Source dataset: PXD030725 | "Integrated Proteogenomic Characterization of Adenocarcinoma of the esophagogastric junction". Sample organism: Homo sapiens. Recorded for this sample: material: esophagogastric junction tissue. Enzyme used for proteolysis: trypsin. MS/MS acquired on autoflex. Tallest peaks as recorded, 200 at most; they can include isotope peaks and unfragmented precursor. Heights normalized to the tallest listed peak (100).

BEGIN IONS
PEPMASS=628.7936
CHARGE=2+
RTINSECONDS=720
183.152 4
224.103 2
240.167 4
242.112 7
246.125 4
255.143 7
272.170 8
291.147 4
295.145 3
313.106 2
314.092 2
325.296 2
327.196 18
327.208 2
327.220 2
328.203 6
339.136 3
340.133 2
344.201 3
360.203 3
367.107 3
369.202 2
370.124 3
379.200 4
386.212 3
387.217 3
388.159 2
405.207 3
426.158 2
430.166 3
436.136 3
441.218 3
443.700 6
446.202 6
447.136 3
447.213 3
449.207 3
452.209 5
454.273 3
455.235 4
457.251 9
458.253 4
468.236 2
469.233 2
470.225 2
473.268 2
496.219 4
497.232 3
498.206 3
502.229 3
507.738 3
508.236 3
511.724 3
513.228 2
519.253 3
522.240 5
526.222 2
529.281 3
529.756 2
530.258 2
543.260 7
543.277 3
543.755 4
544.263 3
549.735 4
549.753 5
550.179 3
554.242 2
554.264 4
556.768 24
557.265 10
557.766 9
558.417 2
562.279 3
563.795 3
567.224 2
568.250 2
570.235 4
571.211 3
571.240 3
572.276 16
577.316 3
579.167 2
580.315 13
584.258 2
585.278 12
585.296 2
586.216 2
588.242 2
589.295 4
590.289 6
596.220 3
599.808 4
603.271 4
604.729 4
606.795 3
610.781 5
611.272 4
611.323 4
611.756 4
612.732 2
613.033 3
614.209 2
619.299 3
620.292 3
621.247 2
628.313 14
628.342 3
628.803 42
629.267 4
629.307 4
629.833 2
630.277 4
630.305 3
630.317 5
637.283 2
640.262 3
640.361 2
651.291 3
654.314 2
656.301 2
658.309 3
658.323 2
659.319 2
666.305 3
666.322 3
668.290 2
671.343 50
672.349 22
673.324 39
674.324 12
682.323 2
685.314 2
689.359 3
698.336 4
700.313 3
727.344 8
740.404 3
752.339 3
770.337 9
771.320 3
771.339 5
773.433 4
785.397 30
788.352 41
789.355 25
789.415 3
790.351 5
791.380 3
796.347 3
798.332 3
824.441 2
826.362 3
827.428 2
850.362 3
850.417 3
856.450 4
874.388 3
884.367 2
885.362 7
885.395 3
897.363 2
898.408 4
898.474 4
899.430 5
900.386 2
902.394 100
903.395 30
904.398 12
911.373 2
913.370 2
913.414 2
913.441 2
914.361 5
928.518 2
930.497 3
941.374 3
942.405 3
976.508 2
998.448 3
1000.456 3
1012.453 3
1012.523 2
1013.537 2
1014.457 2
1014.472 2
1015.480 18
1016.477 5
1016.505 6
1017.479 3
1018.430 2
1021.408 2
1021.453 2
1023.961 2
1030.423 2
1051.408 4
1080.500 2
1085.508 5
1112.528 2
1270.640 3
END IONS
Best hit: SGPINDTDANPR (99%)
Monoisotopic mass: 1255.5793 Da
Bond coverage: 10 of 11
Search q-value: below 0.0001
Source protein: Caspase-7 (CASP7, P55210)
Protein positions: 199-210
Measured neutral mass: 1255.573 Da
Termini: one end was not made by the enzyme
Labelled peaks: 224.103 (b3-H2O); 242.112 (b3); 255.143 (y2-NH3); 272.170 (y2); 386.212 (y3); 452.209 (b5-NH3); 457.251 (y4); 458.253 (y4 iso1); 469.233 (b5); 508.236 (y9 2+); 554.264 (y5-H2O); 556.768 (y10 2+); 557.265 (y10 2+ iso1); 557.766 (y10 2+ iso2); 572.276 (y5); 584.258 (b6); 585.278 (y11 2+); 656.301 (y6-NH3); 668.290 (b7-NH3); 673.324 (y6); 674.324 (y6 iso1); 685.314 (b7); 770.337 (y7-H2O); 771.320 (y7-NH3); 771.339 (y7-H2O iso1); 788.352 (y7); 789.355 (y7 iso1); 885.362 (y8-NH3); 902.394 (y8); 903.395 (y8 iso1); 904.398 (y8 iso2); 998.448 (y9-NH3); 1015.480 (y9); 1016.477 (y9 iso1); 1017.479 (y9 iso2); 1112.528 (y10)